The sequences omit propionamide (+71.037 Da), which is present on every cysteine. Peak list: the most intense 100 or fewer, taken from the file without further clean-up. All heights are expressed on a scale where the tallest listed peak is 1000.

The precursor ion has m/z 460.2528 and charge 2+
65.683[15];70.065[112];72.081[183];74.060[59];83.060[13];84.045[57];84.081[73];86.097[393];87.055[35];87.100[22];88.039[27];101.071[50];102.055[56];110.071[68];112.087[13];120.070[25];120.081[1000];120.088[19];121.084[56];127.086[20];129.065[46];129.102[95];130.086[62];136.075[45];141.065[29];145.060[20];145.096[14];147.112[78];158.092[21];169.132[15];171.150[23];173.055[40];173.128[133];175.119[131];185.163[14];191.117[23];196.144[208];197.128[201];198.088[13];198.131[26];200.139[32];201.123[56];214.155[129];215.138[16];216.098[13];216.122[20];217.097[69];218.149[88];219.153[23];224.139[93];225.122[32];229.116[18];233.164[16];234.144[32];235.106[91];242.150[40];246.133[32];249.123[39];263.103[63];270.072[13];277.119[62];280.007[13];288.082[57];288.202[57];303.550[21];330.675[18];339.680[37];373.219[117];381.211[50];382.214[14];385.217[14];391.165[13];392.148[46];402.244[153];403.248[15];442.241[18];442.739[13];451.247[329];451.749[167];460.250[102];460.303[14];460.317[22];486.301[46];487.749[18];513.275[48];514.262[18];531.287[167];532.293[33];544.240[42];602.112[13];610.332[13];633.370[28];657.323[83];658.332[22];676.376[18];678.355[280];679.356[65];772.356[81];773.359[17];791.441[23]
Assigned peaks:
120.081,immonium F
86.097,immonium L/I
451.247,precursor-18^2
678.355,y5
451.749,precursor-18^2 M+1
531.287,y4
402.244,y3
175.119,y1
214.155,a2
460.250,precursor^2
224.139,b2-18
679.356,y5 M+1
277.119,int FE
84.045,immonium E-18
288.202,y2
102.055,immonium E
121.084,immonium F M+1
101.071,a1
513.275,y4-18
242.150,b2
249.123,int FE-28
339.680,y5^2
87.055,immonium N
532.293,y4 M+1
225.122,b2-17
791.441,y6
87.100,immonium L/I M+1
158.092,y1-17
514.262,y4-17
330.675,y5-18^2
403.248,y3 M+1
385.217,y3-17
112.087,immonium R-17
Rank 1: QLFENLR
Probability: 0.99
Mods: none | Molecular formula: C41H66N12O12 | Calculated mass: 918.4923 Da | Mass error: -1.4 ppm | Intensity explained: 55% | Bond coverage: 6 of 6 | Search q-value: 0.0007 | Taxon: Bos taurus | Observed mass: 918.491 Da

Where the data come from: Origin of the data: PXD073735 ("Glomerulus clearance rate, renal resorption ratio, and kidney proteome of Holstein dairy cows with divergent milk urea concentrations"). The material is from Bos taurus. Experimental condition: strain: German Holstein; material: kidney cortex and medulla; medium: total mixed ration, 15% crude protein. Digestion protease: trypsin. Analysis was carried out on Q Exactive HF.